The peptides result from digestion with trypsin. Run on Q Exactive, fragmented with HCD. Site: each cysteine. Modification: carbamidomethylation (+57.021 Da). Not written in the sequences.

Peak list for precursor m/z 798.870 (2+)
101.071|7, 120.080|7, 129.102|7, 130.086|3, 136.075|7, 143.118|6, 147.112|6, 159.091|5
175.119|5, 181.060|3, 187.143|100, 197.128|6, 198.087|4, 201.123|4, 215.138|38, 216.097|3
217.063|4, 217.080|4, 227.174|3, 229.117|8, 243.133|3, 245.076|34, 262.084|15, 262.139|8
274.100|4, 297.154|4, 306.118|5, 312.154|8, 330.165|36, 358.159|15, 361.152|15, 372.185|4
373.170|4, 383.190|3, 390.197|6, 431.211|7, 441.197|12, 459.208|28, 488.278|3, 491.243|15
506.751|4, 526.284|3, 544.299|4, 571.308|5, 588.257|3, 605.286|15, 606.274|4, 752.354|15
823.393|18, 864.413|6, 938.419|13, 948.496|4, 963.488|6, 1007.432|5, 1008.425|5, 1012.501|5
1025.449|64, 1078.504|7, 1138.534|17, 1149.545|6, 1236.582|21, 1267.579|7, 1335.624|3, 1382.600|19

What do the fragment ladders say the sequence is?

The 2+ precursor at m/z 798.870 corresponds to a neutral mass of 1595.725 Da.

The y-ion series, read from the C-terminus, with a start of 19.018 (water plus a proton):
y1 147.112: +128.094 = K
y2 262.139: +115.027 = D
y3 390.197: +128.058 = Q
y4 491.243: +101.046 = T
y5 605.286: +114.043 = N
y6 752.354: +147.068 = F
y7 823.393: +71.039 = A
y8 938.419: +115.026 = D
y9 1025.449: +87.030 = S
y10 1138.534: +113.085 = L/I
y11 1267.579: +129.045 = E
y12 1382.600: +115.021 = D
Beyond the last y ion, up to the whole peptide (MH+): 214.13 = a gap, perhaps L/I + T

b ions read from the N-terminal end; the starting point is a proton (1.007):
b2 215.138: +214.131 = a gap, perhaps L/I + T
b3 330.165: +115.027 = D
b4 459.208: +129.043 = E

Putting the steps together: <gap 214.131>DELSDAFNTQDK. This is not a full sequence. Read L as L or I.

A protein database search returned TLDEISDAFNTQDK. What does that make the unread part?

TL weighs 214.132, for the gap of 214.131.
Whole peptide: calculated 1595.731 Da, measured 1595.725.

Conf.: confident
Peak assignments: immonium Q = 101.07 | immonium F = 120.08 | y1-H2O = 129.10 | y1-NH3 = 130.09 | y1 = 147.11 | a2 = 187.14 | b2-H2O = 197.13 | internal NT-H2O = 198.09 | internal IS = 201.12 | b2 = 215.14 | internal NT = 216.10 | internal DE-CO = 217.08 | internal LD = 229.12 | internal EI = 243.13 | internal DE = 245.08 | y2 = 262.14 | internal SDA = 274.10 | b3-H2O = 312.15 | b3 = 330.17 | internal LDE = 358.16 | y3-H2O = 372.19 | y3-NH3 = 373.17 | y3 = 390.20 | a4 = 431.21 | b4-H2O = 441.20 | b4 = 459.21 | y4 = 491.24 | y5-NH3 = 588.26 | y5 = 605.29 | y6 = 752.35 | y7 = 823.39 | y8 = 938.42 | y9-H2O = 1007.43 | y9-NH3 = 1008.43 | y9 = 1025.45 | y10 = 1138.53 | y11 = 1267.58 | y12 = 1382.60